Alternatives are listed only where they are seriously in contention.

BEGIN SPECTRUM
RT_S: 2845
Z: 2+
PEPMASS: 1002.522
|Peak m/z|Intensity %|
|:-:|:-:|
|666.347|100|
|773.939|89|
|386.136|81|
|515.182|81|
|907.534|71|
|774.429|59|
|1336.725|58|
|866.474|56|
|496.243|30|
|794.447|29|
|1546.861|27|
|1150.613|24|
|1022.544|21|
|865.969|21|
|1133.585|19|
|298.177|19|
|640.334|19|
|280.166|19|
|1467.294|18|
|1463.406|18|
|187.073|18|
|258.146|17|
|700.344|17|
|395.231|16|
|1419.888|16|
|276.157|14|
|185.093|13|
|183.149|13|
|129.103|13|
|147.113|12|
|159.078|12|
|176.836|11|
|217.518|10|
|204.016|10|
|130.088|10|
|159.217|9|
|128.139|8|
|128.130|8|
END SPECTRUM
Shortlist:
  DASPSPLSVQDLKGLGYEK | firm
Modifications: none; Formula: C88H142N22O31; Matched intensity: 62%; Source protein: SURP and G-patch domain-containing protein 1 (SUGP1, Q8IWZ8); Protein's organism: Homo sapiens
Ions assigned:
mz,ion
147.11,y1
276.16,y2
496.24,y4
666.35,y6
794.45,y7
907.53,y8
1022.54,y9
1150.61,y10
1336.73,y12
1546.86,y14
773.94,y14++
865.97,y16++
187.07,b2
129.10,y1-H2O
130.09,y1-NH3
258.15,y2-H2O
1133.59,y10-NH3
159.08,a2
185.09,internal SP
280.17,internal SPL-H2O
298.18,internal SPL
395.23,internal PSPL
640.33,internal PLSVQD

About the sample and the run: Species sampled: Homo sapiens. Fragmentation method: HCD.